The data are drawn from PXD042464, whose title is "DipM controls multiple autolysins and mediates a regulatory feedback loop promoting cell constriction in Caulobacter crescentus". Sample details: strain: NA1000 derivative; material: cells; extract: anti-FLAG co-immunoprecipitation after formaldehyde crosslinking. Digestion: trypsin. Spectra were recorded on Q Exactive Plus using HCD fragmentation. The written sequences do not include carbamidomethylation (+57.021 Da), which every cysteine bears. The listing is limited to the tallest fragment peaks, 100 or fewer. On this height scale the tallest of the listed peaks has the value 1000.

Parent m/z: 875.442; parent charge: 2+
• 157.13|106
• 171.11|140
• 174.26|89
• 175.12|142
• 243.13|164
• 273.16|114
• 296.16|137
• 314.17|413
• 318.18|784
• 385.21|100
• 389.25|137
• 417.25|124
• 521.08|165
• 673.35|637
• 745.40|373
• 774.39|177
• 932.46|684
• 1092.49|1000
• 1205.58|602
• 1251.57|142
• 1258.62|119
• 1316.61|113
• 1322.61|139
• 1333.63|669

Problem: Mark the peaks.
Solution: b2 (171.11), y1 (175.12), b3 (318.18), a4 (389.25), b4 (417.25), y5 (673.35), y6 (774.39), y8 (932.46), y9 (1092.49), y10 (1205.58), b12-H2O (1316.61), y11 (1333.63)

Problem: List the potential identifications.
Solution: {"VAFVQLCGTTPCQLR": "99%"}
Likely co-fragmented peptide: EIAIAETEM[+15.9949]PGLMATR (2+, m/z 874.93): b2 (243.13), b3 (314.17), y7 (745.40), y11 (1251.57), y12 (1322.61)